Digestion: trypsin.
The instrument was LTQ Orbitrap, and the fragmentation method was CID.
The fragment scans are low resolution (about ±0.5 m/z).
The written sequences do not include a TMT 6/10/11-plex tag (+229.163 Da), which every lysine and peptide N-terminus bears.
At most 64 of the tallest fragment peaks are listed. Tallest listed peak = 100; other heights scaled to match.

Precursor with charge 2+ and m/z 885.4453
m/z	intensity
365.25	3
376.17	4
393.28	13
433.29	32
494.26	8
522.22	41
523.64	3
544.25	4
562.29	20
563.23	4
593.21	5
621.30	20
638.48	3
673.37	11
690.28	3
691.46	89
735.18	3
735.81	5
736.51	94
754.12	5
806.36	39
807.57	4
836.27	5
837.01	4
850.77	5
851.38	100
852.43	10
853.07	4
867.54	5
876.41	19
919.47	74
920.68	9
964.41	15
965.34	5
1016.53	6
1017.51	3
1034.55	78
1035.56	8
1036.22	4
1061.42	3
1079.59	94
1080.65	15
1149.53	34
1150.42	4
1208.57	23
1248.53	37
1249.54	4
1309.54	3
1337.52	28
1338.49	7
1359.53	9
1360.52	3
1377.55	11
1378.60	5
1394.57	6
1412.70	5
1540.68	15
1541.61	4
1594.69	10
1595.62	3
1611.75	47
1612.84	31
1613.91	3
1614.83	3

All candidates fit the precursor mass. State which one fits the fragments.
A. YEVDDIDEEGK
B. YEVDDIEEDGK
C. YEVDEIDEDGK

A; YEVDDIDEEGK. Tally of matched b and y ions: 20 for A, 16 for B and 12 for C.

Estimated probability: 99%
Interpreted peaks:
365.25	a1
376.17	y1
393.28	b1
433.29	y2
494.26	a2
522.22	b2
544.25	y3-H2O
562.29	y3
563.23	y3 13C
593.21	a3
621.30	b3
673.37	y4-H2O
691.46	y4
736.51	b4
806.36	y5
851.38	b5
852.43	b5 13C
876.41	precursor-H2O^2
919.47	y6
964.41	b6
965.34	b6 13C
1016.53	y7-H2O
1034.55	y7
1035.56	y7 13C
1061.42	b7-H2O
1079.59	b7
1080.65	b7 13C
1149.53	y8
1150.42	y8 13C
1208.57	b8
1248.53	y9
1249.54	y9 13C
1309.54	a9
1337.52	b9
1338.49	b9 13C
1359.53	y10-H2O
1377.55	y10
1378.60	y10 13C
1394.57	b10